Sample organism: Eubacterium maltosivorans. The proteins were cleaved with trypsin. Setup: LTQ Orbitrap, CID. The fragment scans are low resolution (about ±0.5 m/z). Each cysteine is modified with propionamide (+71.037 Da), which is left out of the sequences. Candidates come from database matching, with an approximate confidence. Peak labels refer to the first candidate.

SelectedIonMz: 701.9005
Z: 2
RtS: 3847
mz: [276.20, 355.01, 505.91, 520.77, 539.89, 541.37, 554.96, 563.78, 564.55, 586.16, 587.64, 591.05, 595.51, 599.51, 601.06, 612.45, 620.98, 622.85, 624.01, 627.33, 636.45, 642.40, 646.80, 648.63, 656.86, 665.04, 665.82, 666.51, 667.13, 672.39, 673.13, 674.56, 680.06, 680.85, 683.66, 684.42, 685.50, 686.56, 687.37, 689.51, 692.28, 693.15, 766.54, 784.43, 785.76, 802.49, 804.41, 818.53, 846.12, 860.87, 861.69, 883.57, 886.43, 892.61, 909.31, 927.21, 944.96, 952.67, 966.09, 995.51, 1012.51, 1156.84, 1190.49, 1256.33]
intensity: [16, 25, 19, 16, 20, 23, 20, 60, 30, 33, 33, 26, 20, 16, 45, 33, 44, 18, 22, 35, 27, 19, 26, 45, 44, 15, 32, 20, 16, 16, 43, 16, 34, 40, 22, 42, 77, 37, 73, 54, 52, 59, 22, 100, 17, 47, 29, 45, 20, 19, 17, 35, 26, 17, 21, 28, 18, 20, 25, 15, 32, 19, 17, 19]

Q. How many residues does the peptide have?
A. A total of 12 residues.

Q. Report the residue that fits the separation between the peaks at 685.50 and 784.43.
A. Gap 98.93: valine (V), residue mass 99.07.

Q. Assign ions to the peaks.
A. y2 276.20, y6 685.50, y7 784.43, y8 883.57, y9 1012.51, y10^2 563.78, b8 886.43, y7-H2O 766.54, y9-NH3 995.51, p-H2O^2 693.15, y6 isotope 686.56

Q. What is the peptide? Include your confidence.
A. YLNEVVPALKEK (very strong)

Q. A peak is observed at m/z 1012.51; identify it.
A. The peak at m/z 1012.51 belongs to y9, i.e. the last 9 residues (EVVPALKEK), charge 1+.

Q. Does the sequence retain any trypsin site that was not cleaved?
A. Yes; the enzyme missed 1, after K10.

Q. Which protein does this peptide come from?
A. Large ribosomal subunit protein uL5 (rplE, A0A4P9C8B4), residues 8 to 19.